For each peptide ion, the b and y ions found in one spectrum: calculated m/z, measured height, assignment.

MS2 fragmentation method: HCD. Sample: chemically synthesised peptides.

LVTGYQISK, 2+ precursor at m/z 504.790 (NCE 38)
'147.113' '59' y1
'213.160' '57' b2
'234.145' '40' y2
'347.229' '42' y3
'475.287' '17' y4
'638.351' '16' y5
'695.372' '26' y6
'796.420' '100' y7
'895.488' '13' y8

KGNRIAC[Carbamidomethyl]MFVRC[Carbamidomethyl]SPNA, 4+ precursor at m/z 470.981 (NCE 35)
'186.124' '3' b2
'204.098' '3' y2
'320.698' '12' b6²⁺
'400.713' '58' b7²⁺
'445.238' '13' b11³⁺
'456.268' '3' b4
'466.234' '42' b8²⁺
'498.581' '35' b12³⁺
'527.592' '100' b13³⁺
'527.920' '69' y13³⁺
'539.768' '17' b9²⁺
'589.302' '4' b10²⁺
'640.389' '4' b6
'667.353' '10' b11²⁺
'713.325' '39' y12²⁺
'747.368' '5' b12²⁺
'790.884' '18' b13²⁺
'791.376' '14' y13²⁺

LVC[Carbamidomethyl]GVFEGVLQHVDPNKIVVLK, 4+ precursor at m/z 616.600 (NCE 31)
'147.113' '69' y1
'213.160' '100' b2
'260.197' '50' y2
'359.265' '33' y3
'373.190' '20' b3
'430.212' '21' b4
'455.808' '69' y8²⁺
'458.334' '29' y4
'501.640' '8' y13³⁺
'553.670' '11' y15³⁺
'571.418' '14' y5
'631.385' '44' y11²⁺
'645.707' '15' y17³⁺
'676.349' '11' b6
'695.414' '16' y12²⁺
'751.956' '24' y13²⁺
'830.001' '96' y15²⁺
'894.523' '57' y16²⁺
'910.608' '30' y8
'968.057' '69' y17²⁺
'1124.704' '16' y10

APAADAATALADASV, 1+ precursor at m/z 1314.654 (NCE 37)
'169.097' '62' b2
'205.118' '4' y2
'240.134' '99' b3
'311.171' '26' b4
'426.198' '100' b5
'497.235' '68' b6
'568.273' '18' b7
'669.320' '21' b8
'740.357' '7' b9

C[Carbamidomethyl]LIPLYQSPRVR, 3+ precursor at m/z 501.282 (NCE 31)
'175.119' '6' y1
'274.122' '24' b2
'387.206' '5' b3
'453.251' '4' y7²⁺
'484.259' '1' b4
'509.793' '5' y8²⁺
'527.341' '2' y4
'558.320' '100' y9²⁺
'597.343' '2' b5
'614.373' '2' y5
'614.862' '27' y10²⁺
'671.404' '2' y11²⁺
'888.465' '3' b7
'905.495' '2' y7
'1018.579' '1' y8

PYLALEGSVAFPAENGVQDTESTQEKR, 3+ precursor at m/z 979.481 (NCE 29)
'175.119' '81' y1
'261.123' '100' b2
'303.214' '29' y2
'374.207' '85' b3
'445.245' '89' b4
'558.329' '30' b5
'611.289' '29' y10²⁺
'687.371' '46' b6
'689.334' '40' y12²⁺
'748.395' '50' y6
'810.877' '18' y14²⁺
'894.922' '82' y16²⁺
'968.456' '50' y17²⁺
'978.485' '55' y8
'1001.530' '32' b10
'1003.974' '38' y18²⁺
'1053.509' '21' y19²⁺
'1093.512' '65' y9
'1125.535' '36' y21²⁺
'1221.571' '48' y10
'1246.599' '22' y23²⁺
'1338.659' '24' y25²⁺
'1377.661' '68' y12
'1788.836' '37' y16

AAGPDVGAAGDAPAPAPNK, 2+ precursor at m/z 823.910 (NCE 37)
'143.081' '6' b2
'147.113' '7' y1
'200.103' '7' b3
'261.156' '9' y2
'297.156' '5' b4
'358.208' '100' y3
'412.183' '11' b5
'429.246' '11' y4
'511.251' '6' b6
'526.298' '89' y5
'568.273' '6' b7
'597.336' '7' y6
'639.310' '3' b8
'694.388' '48' y7
'710.347' '2' b9
'765.425' '24' y8
'880.452' '4' y9
'937.474' '20' y10
'1008.511' '20' y11
'1079.548' '7' y12
'1136.569' '43' y13
'1235.638' '4' y14

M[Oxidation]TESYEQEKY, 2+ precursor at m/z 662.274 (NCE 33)
'182.081' '18' y1
'249.090' '100' b2
'310.176' '74' y2
'378.133' '28' b3
'439.219' '28' y3
'465.165' '10' b4
'567.277' '27' y4
'571.737' '7' b9²⁺
'696.320' '49' y5
'859.383' '38' y6
'946.415' '88' y7
'1075.458' '50' y8
'1176.505' '16' y9

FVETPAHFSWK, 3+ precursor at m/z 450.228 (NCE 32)
'147.113' '20' y1
'247.144' '15' b2
'333.192' '9' y2
'352.679' '15' y5²⁺
'376.187' '1' b3
'388.198' '5' y6²⁺
'420.224' '14' y3
'436.724' '100' y7²⁺
'465.229' '3' b8²⁺
'477.234' '1' b4
'487.248' '20' y8²⁺
'551.769' '3' y9²⁺
'567.293' '29' y4
'601.304' '2' y10²⁺
'704.352' '29' y5
'775.389' '22' y6
'782.383' '1' b7
'872.441' '66' y7
'929.452' '1' b8
'973.489' '10' y8
'1102.532' '2' y9

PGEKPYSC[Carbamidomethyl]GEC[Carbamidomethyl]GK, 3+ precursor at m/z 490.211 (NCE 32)
'147.113' '22' y1
'155.081' '18' b2
'204.134' '25' y2
'284.124' '22' b3
'364.165' '24' y3
'412.219' '26' b4
'550.229' '53' y5
'593.255' '19' y10²⁺
'686.287' '51' y12²⁺
'710.260' '32' y6
'797.292' '52' y7
'1057.408' '100' y9